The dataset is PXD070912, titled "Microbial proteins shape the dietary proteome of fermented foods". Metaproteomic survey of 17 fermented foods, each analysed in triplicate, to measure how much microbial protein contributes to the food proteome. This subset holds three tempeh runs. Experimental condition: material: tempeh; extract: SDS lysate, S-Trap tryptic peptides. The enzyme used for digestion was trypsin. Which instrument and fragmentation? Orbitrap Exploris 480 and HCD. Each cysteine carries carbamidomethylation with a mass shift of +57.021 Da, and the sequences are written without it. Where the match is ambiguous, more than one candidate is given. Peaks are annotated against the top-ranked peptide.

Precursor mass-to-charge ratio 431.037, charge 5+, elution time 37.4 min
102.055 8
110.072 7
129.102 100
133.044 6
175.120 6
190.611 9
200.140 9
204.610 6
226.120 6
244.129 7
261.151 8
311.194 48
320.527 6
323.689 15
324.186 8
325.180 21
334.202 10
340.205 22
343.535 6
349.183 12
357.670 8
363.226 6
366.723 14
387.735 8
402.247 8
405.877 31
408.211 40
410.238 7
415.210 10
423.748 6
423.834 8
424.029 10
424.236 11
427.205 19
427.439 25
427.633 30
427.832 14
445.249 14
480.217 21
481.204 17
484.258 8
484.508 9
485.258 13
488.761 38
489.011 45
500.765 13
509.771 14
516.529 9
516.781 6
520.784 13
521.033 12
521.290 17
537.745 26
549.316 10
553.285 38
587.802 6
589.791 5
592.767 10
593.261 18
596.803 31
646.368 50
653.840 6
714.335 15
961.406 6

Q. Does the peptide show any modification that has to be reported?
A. No, none.

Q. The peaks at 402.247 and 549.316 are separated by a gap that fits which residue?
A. The spacing comes out at 147.069. That corresponds to phenylalanine (F), residue mass 147.068.

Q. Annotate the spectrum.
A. y1 +R 175.120 | y3 +NL 402.247 | y4 +F 549.316 | y5 +P 646.368 | y5^2+ 323.689 | y6^2+ +K 387.735 | y7^2+ +D 445.249 | y8^2+ +E 509.771 | y9^2+ +S 553.285 | y10^2+ +S 596.803 | b2 +AK 200.140 | b8^2+ 423.748 | b9^3+ +I 320.527 | y8-H2O^2+ 500.765 | y10-H2O^2+ 587.802 | p-H2O^5+ 427.439 | p-NH3^5+ 427.633 | immonium E 102.055 | p-NH3^5+ iso1 427.832

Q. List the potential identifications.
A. AKSSSRKTISSEDKPFNLR [0.99]

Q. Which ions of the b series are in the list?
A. b2, b8 and b9.

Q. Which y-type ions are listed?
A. y1, y3, y4, y5, y6, y7, y8, y9 and y10.

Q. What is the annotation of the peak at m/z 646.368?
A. The ion at m/z 646.368 is y5, corresponding to the last 5 residues (PFNLR), charge 1+.